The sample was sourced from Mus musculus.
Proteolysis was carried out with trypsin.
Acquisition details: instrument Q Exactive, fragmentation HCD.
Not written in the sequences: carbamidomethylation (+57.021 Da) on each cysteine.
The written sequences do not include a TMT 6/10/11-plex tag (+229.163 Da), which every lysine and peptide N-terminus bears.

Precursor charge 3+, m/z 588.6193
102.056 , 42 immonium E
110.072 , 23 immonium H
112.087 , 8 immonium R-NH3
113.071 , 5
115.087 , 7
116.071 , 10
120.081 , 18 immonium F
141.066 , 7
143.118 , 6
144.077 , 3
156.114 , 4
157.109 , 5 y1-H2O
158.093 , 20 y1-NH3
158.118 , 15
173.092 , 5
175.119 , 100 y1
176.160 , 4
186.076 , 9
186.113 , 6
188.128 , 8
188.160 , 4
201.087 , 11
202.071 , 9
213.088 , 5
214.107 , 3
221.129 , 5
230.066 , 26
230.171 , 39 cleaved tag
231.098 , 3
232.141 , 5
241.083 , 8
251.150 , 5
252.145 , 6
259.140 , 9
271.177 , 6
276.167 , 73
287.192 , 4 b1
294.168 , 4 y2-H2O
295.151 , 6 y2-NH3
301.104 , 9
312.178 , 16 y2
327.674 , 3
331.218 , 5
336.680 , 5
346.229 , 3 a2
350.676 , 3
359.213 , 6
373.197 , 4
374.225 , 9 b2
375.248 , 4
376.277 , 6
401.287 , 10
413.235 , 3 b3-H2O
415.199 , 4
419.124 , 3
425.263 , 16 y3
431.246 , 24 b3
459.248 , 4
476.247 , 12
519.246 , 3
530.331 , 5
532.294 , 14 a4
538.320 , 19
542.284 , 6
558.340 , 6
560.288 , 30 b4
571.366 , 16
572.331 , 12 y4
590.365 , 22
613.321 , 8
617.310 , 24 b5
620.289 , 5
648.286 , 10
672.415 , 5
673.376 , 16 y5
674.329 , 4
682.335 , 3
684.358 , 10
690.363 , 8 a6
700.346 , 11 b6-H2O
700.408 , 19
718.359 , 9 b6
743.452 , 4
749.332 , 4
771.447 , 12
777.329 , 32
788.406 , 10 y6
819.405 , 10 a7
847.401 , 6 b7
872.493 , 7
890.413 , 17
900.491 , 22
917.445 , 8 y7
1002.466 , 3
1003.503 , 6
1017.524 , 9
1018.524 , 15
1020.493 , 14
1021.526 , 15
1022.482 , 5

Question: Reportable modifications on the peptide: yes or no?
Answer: No modifications to list.

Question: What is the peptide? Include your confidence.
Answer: GSGEGTEEDTFLHR (near certain, 99%)

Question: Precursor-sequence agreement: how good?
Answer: The deviation from the calculated m/z of 588.6181 is +2.0 ppm.

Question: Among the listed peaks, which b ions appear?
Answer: b1, b2, b3, b4, b5, b6 and b7.

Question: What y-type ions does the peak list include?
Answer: y1, y2, y3, y4, y5, y6 and y7.

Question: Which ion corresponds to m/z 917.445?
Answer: m/z 917.445 is labelled y7, which refers to the last 7 residues (EDTFLHR), charge 1+.